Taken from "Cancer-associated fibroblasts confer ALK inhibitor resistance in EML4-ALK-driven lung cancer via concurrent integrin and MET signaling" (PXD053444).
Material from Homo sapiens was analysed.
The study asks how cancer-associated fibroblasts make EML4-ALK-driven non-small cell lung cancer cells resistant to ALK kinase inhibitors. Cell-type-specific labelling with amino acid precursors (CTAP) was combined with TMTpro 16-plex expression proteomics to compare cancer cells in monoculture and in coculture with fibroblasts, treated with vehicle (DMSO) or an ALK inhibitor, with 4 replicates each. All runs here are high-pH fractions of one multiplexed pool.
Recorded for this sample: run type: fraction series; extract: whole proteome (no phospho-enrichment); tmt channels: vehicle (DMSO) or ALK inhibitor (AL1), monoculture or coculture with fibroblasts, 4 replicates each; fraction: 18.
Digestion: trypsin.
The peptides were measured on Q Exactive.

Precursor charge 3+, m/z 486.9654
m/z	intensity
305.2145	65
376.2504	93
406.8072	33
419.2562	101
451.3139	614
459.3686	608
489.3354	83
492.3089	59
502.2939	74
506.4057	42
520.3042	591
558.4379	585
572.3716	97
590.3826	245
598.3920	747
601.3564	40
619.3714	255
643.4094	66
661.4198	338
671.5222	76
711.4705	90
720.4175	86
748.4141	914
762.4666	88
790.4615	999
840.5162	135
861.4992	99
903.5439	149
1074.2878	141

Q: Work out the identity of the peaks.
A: 305.2145: tag ion; 419.2562: b1; 451.3139: y1; 492.3089: a2; 502.2939: b2-H2O; 520.3042: b2; 598.3920: y2; 601.3564: b3-H2O; 619.3714: b3; 711.4705: y3; 720.4175: a4; 748.4141: b4; 840.5162: y4; 861.4992: b5

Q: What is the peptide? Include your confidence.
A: (+304.21)-NTVEIFK(+304.21)
Assignment confidence: secure, 99%
Close rivals: -

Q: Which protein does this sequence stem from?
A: Serum paraoxonase/arylesterase 2 (PON2, Q15165), residues 138 to 144.

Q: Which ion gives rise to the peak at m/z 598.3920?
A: The annotation at m/z 598.3920 is y2, which stands for the last 2 residues (FK), charge 1+.

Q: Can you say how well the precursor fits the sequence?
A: Calculated m/z 486.9652 implies an error of +0.3 ppm.

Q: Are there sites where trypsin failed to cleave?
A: No site was missed.